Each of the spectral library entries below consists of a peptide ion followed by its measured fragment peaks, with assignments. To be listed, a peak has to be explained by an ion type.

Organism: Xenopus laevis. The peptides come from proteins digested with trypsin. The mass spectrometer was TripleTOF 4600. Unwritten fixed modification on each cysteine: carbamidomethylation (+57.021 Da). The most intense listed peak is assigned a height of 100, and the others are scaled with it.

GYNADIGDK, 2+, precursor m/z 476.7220
(221.090 7) "b2",(301.116 8) "NAD internal",(319.161 20) "y3",(366.674 5) "y7^2",(432.241 14) "y4"
(547.276 22) "y5",(618.312 23) "y6",(715.340 20) "y7-NH3",(732.356 100) "y7"
How sure: 99%